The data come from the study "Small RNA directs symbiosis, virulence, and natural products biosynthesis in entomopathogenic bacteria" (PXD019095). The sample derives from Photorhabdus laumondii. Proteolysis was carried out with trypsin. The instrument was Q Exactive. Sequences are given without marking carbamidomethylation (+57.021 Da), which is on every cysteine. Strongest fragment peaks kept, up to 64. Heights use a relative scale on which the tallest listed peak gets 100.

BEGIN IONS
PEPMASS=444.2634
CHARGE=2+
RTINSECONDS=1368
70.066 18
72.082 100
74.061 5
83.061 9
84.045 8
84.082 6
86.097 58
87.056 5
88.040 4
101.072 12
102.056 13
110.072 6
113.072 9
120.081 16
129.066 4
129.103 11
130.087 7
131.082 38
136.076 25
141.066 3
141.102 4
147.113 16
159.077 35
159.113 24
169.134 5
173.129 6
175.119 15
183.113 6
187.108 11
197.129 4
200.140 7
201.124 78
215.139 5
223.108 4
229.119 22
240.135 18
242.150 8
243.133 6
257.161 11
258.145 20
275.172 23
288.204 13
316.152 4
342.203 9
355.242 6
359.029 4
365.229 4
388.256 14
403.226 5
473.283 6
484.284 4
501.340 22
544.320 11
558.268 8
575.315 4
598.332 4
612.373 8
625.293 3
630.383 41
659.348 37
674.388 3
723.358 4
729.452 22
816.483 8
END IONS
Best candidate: ASVELIQK
Match probability: 99%
PTMs: none | Formula: C39H70N10O13 | Precursor mass error: -0.2 ppm | Intensity explained: 71% | Backbone bonds with an ion: 7 of 7 | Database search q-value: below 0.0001 | Taxon: Photorhabdus laumondii
Labelled peaks: 147.113 y(1) +K, 275.172 y(2) +Q, 388.256 y(3) +I, 501.340 y(4) +L, 630.383 y(5) +E, 729.452 y(6) +V, 365.229 y(6)++, 816.483 y(7) +S, 159.077 b(2) +AS, 258.145 b(3) +V, 129.103 y(1)-H2O, 130.087 y(1)-NH3, 257.161 y(2)-H2O, 612.373 y(5)-H2O, 141.066 b(2)-H2O, 240.135 b(3)-H2O, 131.082 a(2), 159.113 internal SV-CO, 187.108 internal SV, 201.124 internal VE-CO, 215.139 internal EL-CO, 229.119 internal VE, 242.150 internal IQ, 243.133 internal EL, 316.152 internal SVE, 342.203 internal VEL, 72.082 immonium V, 84.045 immonium E-H2O, 84.082 immonium K-NH3, 86.097 immonium L/I, 101.072 immonium Q, 102.056 immonium E
Another precursor seems to contribute: RVVENESLDLR, charge 3, m/z 443.91; its peaks: 175.119 y(1), 288.204 y(2), 355.242 b(3), 403.226 y(3), 484.284 b(4), 598.332 b(5)